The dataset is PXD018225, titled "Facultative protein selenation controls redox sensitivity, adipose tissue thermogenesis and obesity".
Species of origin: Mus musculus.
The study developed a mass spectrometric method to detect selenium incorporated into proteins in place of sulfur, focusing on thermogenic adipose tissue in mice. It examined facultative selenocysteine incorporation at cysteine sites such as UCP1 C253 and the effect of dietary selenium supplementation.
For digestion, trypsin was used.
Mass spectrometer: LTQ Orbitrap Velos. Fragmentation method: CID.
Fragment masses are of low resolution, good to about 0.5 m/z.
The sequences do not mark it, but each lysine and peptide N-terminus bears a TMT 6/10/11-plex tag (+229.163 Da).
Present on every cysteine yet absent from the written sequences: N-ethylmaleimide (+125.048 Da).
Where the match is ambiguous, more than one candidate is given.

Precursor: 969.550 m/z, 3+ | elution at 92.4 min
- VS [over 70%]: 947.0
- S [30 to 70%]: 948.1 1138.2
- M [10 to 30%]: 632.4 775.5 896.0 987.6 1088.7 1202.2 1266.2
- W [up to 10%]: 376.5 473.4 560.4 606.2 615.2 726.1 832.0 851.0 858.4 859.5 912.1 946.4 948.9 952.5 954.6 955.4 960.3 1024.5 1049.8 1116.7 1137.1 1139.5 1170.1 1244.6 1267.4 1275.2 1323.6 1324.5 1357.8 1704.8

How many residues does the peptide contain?
It contains 21 residues.

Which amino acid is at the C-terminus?
Residue: lysine (K).

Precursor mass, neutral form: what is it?
The m/z less the proton mass (1.00728), all multiplied by 3, is 2905.628 Da.

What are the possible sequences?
{"AEMLDHAVLLQVIQEQQVQQK": "very high"}

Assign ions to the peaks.
376.5,y1
632.4,y3
726.1,b11++
775.5,b12++
832.0,b13++
896.0,b14++
947.0,y14-H2O++ or y14-NH3++
987.6,y6
1024.5,b16++
1088.7,b17++
1116.7,y7
1138.2,b18++
1202.2,b19++
1244.6,y8
1266.2,b20++
1357.8,y9

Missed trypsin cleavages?
Missed sites: 0.

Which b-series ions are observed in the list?
b11, b12, b13, b14, b16, b17, b18, b19 and b20.

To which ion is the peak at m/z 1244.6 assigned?
The ion at m/z 1244.6 is y8, corresponding to the last 8 residues (QEQQVQQK), charge 1+.